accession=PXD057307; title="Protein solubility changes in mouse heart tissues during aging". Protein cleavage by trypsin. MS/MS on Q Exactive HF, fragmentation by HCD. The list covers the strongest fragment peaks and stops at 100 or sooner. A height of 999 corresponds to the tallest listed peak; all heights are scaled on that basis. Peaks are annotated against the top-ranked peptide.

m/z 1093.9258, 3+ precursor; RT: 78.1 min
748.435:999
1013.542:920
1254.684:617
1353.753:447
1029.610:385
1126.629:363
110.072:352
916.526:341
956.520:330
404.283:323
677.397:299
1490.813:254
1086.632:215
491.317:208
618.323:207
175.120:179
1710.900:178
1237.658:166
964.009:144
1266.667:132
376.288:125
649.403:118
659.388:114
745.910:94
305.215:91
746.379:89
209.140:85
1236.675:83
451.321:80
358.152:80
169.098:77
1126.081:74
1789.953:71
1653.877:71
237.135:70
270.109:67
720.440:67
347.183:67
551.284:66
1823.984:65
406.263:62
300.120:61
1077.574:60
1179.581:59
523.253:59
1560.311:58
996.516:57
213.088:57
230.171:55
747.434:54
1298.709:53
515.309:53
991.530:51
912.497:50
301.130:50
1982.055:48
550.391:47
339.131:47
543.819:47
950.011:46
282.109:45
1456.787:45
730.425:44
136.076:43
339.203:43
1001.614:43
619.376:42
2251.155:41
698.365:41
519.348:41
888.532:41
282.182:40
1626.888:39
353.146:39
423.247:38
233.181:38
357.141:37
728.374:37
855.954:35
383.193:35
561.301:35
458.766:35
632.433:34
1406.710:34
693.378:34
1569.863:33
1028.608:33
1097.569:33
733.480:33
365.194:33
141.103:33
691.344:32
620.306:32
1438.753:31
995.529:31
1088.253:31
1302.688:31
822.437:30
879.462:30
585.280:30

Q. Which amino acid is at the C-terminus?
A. Arginine, written R.

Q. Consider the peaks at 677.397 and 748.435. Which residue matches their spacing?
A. The gap is 71.038, which matches alanine (A), residue mass 71.037.

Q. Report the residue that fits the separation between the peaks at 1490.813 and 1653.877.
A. The spacing of 163.064 matches tyrosine (Y), whose residue mass is 163.063.

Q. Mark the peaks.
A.
immonium H	110.072
immonium Y	136.076
int(AP-CO)	141.103
int(AP)	169.098
y(1)+	175.120
int(HV-CO)	209.140
int(PD)	213.088
int(HV)	237.135
int(GPD)	270.109
int(PDS-H2O)	282.109
int(PAL)	282.182
int(PDS)	300.120
int(YH)	301.130
cleaved tag	305.215
int(PLQ)	339.203
int(GPDS)	357.141
int(GYH)	358.152
int(HVQ)	365.194
a(1)+	376.288
int(LGPD)	383.193
b(1)+	404.283
b(2)+	491.317
int(PALGPD)	551.284
y(5)+	561.301
y(6)+	618.323
a(3)+	649.403
b(3)-H2O+	659.388
b(3)+	677.397
a(4)+	720.440
y(7)-H2O+	728.374
b(4)-H2O+	730.425
y(14)++	745.910
y(7)+	746.379
b(4)+	748.435
y(16)++	855.954
a(6)+	888.532
y(17)++	912.497
b(6)+	916.526
y(9)+	956.520
b(16)++	964.009
y(19)++	991.530
y(10)-H2O+	995.529
y(10)-NH3+	996.516
a(7)+	1001.614
y(10)+	1013.542
b(7)+	1029.610
b(18)++	1077.574
b(8)+	1086.632
precursor-NH3+++	1088.253
y(21)++	1097.569
y(22)++	1126.081
y(11)+	1126.629
y(12)-H2O+	1236.675
y(12)-NH3+	1237.658
y(12)+	1254.684
y(25)++	1266.667
b(10)+	1298.709
y(13)+	1353.753
y(28)++	1438.753
b(12)+	1456.787
y(14)+	1490.813
b(13)+	1569.863
b(14)+	1626.888
y(15)+	1653.877
y(16)+	1710.900
b(15)+	1789.953
y(17)+	1823.984
y(19)+	1982.055
y(22)+	2251.155

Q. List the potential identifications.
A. [+304.2071]-VSWAPALGPDSALGYHVQLGPLQGGSLER - near certain, 99%

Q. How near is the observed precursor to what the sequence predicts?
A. Calculated m/z 1093.9197 implies an error of +5.6 ppm.